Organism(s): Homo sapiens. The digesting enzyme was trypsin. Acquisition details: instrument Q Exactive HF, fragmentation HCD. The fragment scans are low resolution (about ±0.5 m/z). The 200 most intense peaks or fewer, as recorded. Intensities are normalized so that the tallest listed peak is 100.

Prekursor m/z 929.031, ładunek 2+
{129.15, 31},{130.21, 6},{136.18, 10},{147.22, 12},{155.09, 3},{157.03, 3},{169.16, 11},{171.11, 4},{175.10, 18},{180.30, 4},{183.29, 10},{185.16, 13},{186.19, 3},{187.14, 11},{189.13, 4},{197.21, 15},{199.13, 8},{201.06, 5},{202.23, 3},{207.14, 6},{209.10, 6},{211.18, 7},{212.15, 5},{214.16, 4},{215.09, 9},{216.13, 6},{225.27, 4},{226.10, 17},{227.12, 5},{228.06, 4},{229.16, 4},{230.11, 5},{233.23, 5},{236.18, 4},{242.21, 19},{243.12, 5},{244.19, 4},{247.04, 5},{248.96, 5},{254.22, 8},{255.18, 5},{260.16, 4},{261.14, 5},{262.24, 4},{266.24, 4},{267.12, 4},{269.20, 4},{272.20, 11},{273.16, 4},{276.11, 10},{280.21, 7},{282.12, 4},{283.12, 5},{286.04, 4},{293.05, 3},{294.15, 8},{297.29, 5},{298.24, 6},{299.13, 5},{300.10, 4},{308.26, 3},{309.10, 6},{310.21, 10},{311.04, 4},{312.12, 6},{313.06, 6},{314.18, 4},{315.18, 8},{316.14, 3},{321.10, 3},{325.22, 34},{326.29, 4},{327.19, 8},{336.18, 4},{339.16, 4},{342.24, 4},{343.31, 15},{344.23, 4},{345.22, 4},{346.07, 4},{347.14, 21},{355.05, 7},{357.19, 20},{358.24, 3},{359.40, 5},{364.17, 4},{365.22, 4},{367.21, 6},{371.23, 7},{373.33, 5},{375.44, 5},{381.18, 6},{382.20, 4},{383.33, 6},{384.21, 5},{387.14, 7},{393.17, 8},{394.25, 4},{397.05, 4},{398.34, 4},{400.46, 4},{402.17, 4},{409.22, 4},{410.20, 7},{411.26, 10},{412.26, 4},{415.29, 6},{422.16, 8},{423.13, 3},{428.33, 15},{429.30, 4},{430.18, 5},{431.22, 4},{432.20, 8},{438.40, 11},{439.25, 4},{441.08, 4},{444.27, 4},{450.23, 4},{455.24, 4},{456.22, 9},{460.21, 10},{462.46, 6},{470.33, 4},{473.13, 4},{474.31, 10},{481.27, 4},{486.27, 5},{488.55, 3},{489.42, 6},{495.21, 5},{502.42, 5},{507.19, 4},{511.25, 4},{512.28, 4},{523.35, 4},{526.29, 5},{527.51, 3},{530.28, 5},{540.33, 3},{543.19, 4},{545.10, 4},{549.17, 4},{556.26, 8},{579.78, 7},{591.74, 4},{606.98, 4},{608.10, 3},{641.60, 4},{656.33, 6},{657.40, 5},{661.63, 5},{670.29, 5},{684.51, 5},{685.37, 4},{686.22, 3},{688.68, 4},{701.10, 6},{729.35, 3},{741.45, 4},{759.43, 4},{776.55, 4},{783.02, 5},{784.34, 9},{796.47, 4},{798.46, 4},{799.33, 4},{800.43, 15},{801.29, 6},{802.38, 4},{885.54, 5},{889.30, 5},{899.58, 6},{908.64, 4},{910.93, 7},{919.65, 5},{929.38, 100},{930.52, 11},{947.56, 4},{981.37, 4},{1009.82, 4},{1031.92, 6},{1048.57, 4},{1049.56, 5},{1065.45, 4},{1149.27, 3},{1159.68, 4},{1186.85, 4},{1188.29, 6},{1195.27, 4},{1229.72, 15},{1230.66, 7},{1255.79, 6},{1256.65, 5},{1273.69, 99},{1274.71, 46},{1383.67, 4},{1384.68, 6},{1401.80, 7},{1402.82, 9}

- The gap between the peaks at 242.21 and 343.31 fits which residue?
  The peaks are 101.10 apart, matching threonine (T) with residue mass 101.05.

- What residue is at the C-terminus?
  Arginine (R).

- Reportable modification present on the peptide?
  No modifications to list.

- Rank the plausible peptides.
  AGLTLKPQTFPLTVTNR
Probability: 0.99

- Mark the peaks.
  [(129.15, "b2"), (175.10, "y1"), (214.16, "a3"), (242.21, "b3"), (272.20, "y2-NH3"), (325.22, "b4-H2O"), (343.31, "b4"), (428.33, "a5"), (438.40, "b5-H2O"), (439.25, "b5-H2O 13C"), (456.22, "b5"), (474.31, "y8++"), (489.42, "y4"), (800.43, "y7"), (801.29, "y7 13C"), (947.56, "y8"), (1048.57, "y9"), (1273.69, "y11"), (1274.71, "y11 13C"), (1401.80, "y12")]

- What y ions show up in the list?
  y1, y4, y7, y8, y9, y11 and y12.

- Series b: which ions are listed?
  b2, b3, b4 and b5.

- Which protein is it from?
  BOS complex subunit NOMO1 (NOMO1, Q15155), residues 475 to 491.

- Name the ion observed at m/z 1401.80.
  At m/z 1401.80: y12, corresponding to the last 12 residues (KPQTFPLTVTNR), charge 1+.